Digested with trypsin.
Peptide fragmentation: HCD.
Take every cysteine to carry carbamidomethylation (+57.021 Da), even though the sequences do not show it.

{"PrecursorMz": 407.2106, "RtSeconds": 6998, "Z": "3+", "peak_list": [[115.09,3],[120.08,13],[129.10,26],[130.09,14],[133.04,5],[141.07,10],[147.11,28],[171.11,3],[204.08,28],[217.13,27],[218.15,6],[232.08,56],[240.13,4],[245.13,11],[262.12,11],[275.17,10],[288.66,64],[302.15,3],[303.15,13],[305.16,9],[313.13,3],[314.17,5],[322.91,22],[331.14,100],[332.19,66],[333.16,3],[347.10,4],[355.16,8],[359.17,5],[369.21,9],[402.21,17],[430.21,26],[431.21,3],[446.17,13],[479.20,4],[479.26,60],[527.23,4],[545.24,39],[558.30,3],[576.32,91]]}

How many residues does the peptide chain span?
12 residues in total.

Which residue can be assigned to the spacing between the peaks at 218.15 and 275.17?
A residue mass of 57.02, that of glycine (G), matches the observed gap of 57.02.

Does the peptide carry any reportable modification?
None to report.

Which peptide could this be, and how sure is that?
CAVVDVPFGGAK, firm, 99%

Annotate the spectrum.
147.11 = y1, 218.15 = y2, 275.17 = y3, 332.19 = y4, 479.26 = y5, 240.13 = y5 2+, 576.32 = y6, 288.66 = y6 2+, 232.08 = b2, 331.14 = b3, 430.21 = b4, 545.24 = b5, 129.10 = y1-H2O, 130.09 = y1-NH3, 313.13 = b3-H2O, 527.23 = b5-H2O, 133.04 = a1, 204.08 = a2, 303.15 = a3, 171.11 = internal-AV, 217.13 = internal-PF-CO, 245.13 = internal-PF, 262.12 = internal-FGG, 302.15 = internal-PFG, 314.17 = internal-VVD, 333.16 = internal-FGGA, 359.17 = internal-PFGG, 120.08 = imm(F)

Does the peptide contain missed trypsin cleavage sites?
No, none.

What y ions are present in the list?
y1, y2, y3, y4, y5 and y6.

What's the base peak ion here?
m/z 331.14 represents b3, namely the first 3 residues (CAV), charge 1+.